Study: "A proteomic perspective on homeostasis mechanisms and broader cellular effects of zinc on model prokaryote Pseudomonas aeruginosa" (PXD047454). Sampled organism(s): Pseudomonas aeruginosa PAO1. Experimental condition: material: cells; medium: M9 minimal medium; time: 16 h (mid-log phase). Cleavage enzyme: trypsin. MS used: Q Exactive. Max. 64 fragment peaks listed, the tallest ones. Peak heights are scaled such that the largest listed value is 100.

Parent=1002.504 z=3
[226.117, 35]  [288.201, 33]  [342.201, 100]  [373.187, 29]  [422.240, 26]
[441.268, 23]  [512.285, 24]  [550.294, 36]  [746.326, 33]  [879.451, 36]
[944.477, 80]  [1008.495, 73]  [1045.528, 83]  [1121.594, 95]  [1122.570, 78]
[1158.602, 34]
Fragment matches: 422.24 (y3 +FQK) | 550.29 (y5 +GA) | 879.45 (y8 +TDL) | 1008.50 (y9 +E) | 1121.59 (y10 +L) | 342.20 (b3 +LDI) | 1122.57 (b11-17) | 226.12 (internal PQ) | 373.19 (internal PQF) | 441.27 (internal DILV) | 746.33 (internal PQFC(+57.02)NV)
Peptide: LDILVNNAATNPQFC(+57.02)NVLETDLGAFQK
Assignment confidence: possible, 60%
Runners-up: something unlisted - possible, 40%
Observed mass: 3004.490 Da